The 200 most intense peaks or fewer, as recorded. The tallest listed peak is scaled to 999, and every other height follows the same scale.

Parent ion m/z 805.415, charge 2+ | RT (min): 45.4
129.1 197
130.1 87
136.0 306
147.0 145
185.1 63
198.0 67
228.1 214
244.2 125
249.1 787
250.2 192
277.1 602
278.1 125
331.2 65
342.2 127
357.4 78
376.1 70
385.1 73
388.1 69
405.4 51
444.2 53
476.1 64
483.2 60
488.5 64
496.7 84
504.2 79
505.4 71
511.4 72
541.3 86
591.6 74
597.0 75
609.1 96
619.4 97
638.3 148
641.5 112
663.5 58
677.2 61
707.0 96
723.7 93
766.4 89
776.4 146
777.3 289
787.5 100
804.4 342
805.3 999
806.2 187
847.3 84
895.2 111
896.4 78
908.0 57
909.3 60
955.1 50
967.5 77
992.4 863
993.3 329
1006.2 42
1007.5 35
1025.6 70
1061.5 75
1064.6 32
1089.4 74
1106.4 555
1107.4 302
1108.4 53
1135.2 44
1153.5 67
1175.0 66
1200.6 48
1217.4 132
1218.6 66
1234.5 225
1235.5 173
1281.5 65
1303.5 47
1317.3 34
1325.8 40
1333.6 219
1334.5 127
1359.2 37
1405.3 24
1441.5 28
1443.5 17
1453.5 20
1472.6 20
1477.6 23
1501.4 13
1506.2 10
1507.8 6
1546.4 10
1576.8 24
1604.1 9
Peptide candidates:
* YIVQNPEQQSYLK - very high
Formula: C73H112N18O23
Theoretical neutral mass: 1608.8148 Da
Intensity explained: 48%
Precursor neutral mass: 1608.815 Da
Order not shown by the fragments: Q9-L12
Labelled peaks: 129.1 y1-H2O, 147.0 y1, 249.1 a2, 277.1 b2, 376.1 b3, 476.1 a4, 496.7 y8^2, 504.2 b4, 638.3 y5, 723.7 y12^2, 766.4 y6, 895.2 y7, 896.4 y7 iso1, 992.4 y8, 993.3 y8 iso1, 1089.4 y9-NH3, 1106.4 y9, 1107.4 y9 iso1, 1217.4 y10-NH3, 1218.6 y10-NH3 iso1, 1234.5 y10, 1235.5 y10 iso1, 1333.6 y11, 1334.5 y11 iso1

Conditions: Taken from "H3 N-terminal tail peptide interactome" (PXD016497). Species of origin: Xenopus laevis. Conditions of this sample: material: egg extract; extract: biotinylated H3.3 N-terminal tail peptide pull-down, streptavidin beads. Digestion: trypsin. Acquisition details: instrument Orbitrap Fusion, fragmentation HCD. Fragment tolerance: 0.5 m/z.